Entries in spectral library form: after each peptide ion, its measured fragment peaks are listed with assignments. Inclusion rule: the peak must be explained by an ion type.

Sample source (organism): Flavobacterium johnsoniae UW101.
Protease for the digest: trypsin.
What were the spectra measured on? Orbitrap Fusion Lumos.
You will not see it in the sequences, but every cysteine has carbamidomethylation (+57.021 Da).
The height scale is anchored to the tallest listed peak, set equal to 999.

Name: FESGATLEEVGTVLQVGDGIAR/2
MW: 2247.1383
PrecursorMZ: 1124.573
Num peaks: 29
175.12 116 y1
187.14 46 internal-TL-CO
215.14 47 internal-TL
216.10 62 internal-SGA
246.16 62 y2
249.12 84 a2
277.12 155 b2
317.14 80 internal-SGAT
344.18 46 internal-TLE
364.15 47 b3
416.26 859 y4
575.24 73 b6-H2O
588.31 303 y6
687.38 159 y7
815.44 177 y8
817.37 57 b8-H2O
928.52 415 y9
1027.59 223 y10
1128.63 184 y11
1167.64 73 y12-H2O
1168.63 81 y12-NH3
1185.65 999 y12
1284.72 377 y13
1395.75 64 y14-H2O
1413.77 385 y14
1524.79 81 y15-H2O
1542.81 426 y15
1655.89 196 y16
1756.94 141 y17
Reliability: 0.99

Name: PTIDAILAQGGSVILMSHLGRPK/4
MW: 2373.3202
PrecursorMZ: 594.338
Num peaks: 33
185.13 80 internal-AI
200.10 144 internal-AQ
244.17 143 y2
294.18 170 b3-H2O
300.16 125 internal-IDA
301.15 99 internal-GGSV
409.21 97 b4-H2O
413.24 86 internal-IDAI
427.22 237 b4
457.29 211 y4
480.24 246 b5-H2O
498.26 541 b5
519.80 149 y9^2+
570.37 155 y5
576.34 297 y10^2+
583.34 206 a6
611.34 772 b6
625.87 117 y11^2+
669.39 76 y12^2+
697.90 164 y13^2+
706.41 141 b7-H2O
707.43 195 y6
724.42 289 b7
726.41 999 y14^2+
781.43 135 y15-H2O^2+
781.93 263 y15-NH3^2+
782.43 338 y15-NH3^2+ 13C
790.44 247 y15^2+
794.46 415 y7
825.96 242 y16^2+
925.50 449 y8
1038.58 560 y9
1151.67 342 y10
Reliability: 0.99

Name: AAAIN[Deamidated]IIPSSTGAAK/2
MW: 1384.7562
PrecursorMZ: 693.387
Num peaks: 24
129.10 53 y1-H2O
143.08 139 b2
147.11 38 y1
157.13 70 internal-AI-CO
185.13 45 internal-AI
201.12 44 y2-NH3
214.12 322 b3
229.12 42 internal-IN[Deamidated]
299.21 129 a4
300.16 66 internal-AIN[Deamidated]
327.20 67 b4
346.21 52 y4
371.19 63 internal-AAIN[Deamidated]
424.22 79 b5-H2O
442.23 91 b5
501.23 67 internal-PSSTGA
534.29 46 y6
537.31 37 b6-H2O
555.31 59 b6
700.36 49 y8-H2O
718.37 999 y8
831.46 392 y9
944.54 105 y10
1059.57 306 y11
Reliability: 0.99

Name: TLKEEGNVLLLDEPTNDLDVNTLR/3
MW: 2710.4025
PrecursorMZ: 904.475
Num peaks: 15
175.12 216 y1
199.11 153 internal-PT
245.08 191 internal-DE
503.29 241 y4
602.36 321 y5
629.33 222 y11^2+
717.39 361 y6
830.48 454 y7
871.45 518 b8
945.49 338 y8
984.53 316 b9
1059.54 331 y9
1257.64 999 y11
1386.70 357 y12
1501.72 330 y13
Reliability: 0.99

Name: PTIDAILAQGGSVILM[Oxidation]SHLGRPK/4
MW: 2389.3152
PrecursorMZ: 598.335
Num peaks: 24
199.11 228 b2
215.14 209 internal-TI
300.16 199 internal-IDA
312.16 257 internal-TID-H2O
330.17 312 internal-TID
427.22 372 b4
480.24 262 b5-H2O
498.26 635 b5
570.38 229 y5
583.35 212 a6
584.34 323 y10^2+
593.33 242 b6-H2O
611.34 999 b6
633.87 189 y11^2+
677.39 242 y12^2+
702.41 334 y14-CH4SO^2+
724.42 398 b7
734.41 899 y14^2+
789.92 182 y15-NH3^2+
794.46 269 y7
833.96 181 y16^2+
941.50 222 y8
990.59 292 y9-CH4SO
1054.58 255 y9
Reliability: 0.98